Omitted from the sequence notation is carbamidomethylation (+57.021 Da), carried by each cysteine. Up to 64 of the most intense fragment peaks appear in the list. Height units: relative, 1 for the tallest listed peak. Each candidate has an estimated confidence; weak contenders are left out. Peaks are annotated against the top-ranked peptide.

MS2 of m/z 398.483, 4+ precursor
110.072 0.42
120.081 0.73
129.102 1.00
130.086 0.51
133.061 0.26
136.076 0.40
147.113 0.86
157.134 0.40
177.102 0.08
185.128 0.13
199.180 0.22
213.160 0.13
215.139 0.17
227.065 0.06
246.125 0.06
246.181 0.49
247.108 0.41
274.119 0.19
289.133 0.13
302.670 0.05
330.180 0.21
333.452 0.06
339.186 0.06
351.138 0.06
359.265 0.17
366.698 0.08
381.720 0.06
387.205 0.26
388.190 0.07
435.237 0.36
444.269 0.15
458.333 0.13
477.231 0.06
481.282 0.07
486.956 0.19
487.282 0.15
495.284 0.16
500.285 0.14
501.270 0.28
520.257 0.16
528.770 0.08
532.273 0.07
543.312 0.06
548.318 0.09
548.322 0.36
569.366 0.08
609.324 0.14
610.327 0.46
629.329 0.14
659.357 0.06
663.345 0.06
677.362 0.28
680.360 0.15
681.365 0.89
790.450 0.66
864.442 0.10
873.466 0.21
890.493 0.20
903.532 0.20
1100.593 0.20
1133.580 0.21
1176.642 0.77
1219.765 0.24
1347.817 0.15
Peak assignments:
147.113 y1
246.181 y2
359.265 y3
458.333 y4
1219.765 y10
1347.817 y11
1133.580 b9
129.102 y1-18
130.086 y1-17
569.366 y5-17
227.065 b2-17
110.072 H immonium
Putative peptide: DQQNRLHLQVIVK
Probability correct: 99%
Modifications: none
Formula: C69H119N23O20
Bonds covered: 6 of 12
Protein match: Vitellogenin (NEMVEDRAFT_v1g205229, A7S177)
Location: 1365-1377
Organism: Nematostella vectensis

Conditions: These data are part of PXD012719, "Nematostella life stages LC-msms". This sample is of Nematostella vectensis origin. Digestion was done with trypsin. Analysis was carried out on Q Exactive. Where isotope peaks gave a fragment's charge, it was converted to its singly charged m/z.